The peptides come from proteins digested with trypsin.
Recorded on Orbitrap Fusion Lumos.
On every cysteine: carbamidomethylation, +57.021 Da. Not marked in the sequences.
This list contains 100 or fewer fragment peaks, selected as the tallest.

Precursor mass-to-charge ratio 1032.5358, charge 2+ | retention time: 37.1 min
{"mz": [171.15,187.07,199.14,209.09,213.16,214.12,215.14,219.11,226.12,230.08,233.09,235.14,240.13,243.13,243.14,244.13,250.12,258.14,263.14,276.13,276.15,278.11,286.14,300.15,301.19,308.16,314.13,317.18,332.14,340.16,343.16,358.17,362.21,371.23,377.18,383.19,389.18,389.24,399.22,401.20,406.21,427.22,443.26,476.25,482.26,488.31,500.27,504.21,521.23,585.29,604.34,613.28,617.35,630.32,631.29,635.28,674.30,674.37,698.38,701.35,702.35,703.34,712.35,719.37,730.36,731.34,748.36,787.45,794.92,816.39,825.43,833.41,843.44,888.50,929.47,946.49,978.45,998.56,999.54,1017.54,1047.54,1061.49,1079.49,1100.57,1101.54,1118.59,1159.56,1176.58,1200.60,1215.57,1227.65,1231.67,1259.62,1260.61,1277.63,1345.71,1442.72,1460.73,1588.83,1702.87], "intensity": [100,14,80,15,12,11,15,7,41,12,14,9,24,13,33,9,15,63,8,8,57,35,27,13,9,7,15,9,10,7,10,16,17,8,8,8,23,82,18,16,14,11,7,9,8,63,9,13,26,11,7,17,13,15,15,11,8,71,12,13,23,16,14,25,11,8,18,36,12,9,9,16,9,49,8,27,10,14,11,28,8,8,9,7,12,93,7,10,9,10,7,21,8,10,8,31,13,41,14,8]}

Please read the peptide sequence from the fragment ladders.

Given a precursor m/z of 1032.5358 and a charge of 2+, the neutral mass equals 2063.057 Da.

y ladder, starting at 19.018 for water plus a proton, read from the C-terminus:
y2 276.15: +257.13 = a gap consistent with A + W, or E + K, or R + T
y3 389.24: +113.09 = L/I
y4 488.31: +99.07 = V
y5 617.35: +129.04 = E
y6 674.37: +57.02 = G
y7 787.45: +113.08 = L/I
y8 888.50: +101.05 = T
y9 1017.54: +129.04 = E
y10 1118.59: +101.05 = T
y11 1231.67: +113.08 = L/I
y12 1345.71: +114.04 = N
y13 1460.73: +115.02 = D
y14 1588.83: +128.10 = K
y15 1702.87: +114.04 = N
Gap between the last y ion and the whole peptide (MH+): 361.19 = a gap, left open

Series: b; read from: N-terminus; start: a proton (1.007):
b2 199.14: +198.13 = perhaps V + V
b3 362.21: +163.07 = Y
b4 476.25: +114.04 = N
b5 604.34: +128.09 = K
b6 719.37: +115.03 = D
b7 833.41: +114.04 = N
b8 946.49: +113.08 = L/I
b9 1047.54: +101.05 = T
b10 1176.58: +129.04 = E
b11 1277.63: +101.05 = T

These singly charged ions give only part of the sequence: <gap 198.13>YNKDNLTETLGEVL<gap 257.13>. Any L could be I.

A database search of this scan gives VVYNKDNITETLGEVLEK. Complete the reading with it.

VV weighs 198.137, for the gap of 198.13.
EK weighs 257.138, for the gap of 257.13.
The peptide's calculated mass is 2063.079 Da.

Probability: 99%
Labelled peaks: {"276.15": "y2 +EK", "389.24": "y3 +L", "488.31": "y4 +V", "617.35": "y5 +E", "674.37": "y6 +G", "787.45": "y7 +L", "888.50": "y8 +T", "1017.54": "y9 +E", "1118.59": "y10 +T", "1231.67": "y11 +I", "1345.71": "y12 +N", "1460.73": "y13 +D", "1588.83": "y14 +K", "794.92": "y14(2+)", "1702.87": "y15 +N", "199.14": "b2 +VV", "362.21": "b3 +Y", "476.25": "b4 +N", "604.34": "b5 +K", "719.37": "b6 +D", "833.41": "b7 +N", "946.49": "b8 +I", "1047.54": "b9 +T", "1176.58": "b10 +E", "1277.63": "b11 +T", "258.14": "y2-H2O", "371.23": "y3-H2O", "500.27": "y9-H2O(2+)", "1100.57": "y10-H2O", "1442.72": "y13-H2O", "843.44": "y15-NH3(2+)", "701.35": "b6-H2O", "702.35": "b6-NH3", "816.39": "b7-NH3", "929.47": "b8-NH3", "1159.56": "b10-NH3", "1259.62": "b11-H2O", "1260.61": "b11-NH3", "630.32": "b11-H2O(2+)", "171.15": "a2", "187.07": "int GE", "213.16": "int VL", "215.14": "int IT", "230.08": "int DN", "235.14": "int VY-CO", "243.13": "int LE", "243.14": "int NK", "244.13": "int KD", "250.12": "int YN-CO", "263.14": "int VY", "278.11": "int YN", "286.14": "int GEV", "300.15": "int LGE", "314.13": "int TET-H2O", "332.14": "int TET", "343.16": "int DNI", "358.17": "int NKD", "377.18": "int VYN", "399.22": "int LGEV", "401.20": "int ETLG", "406.21": "int YNK", "521.23": "int YNKD"}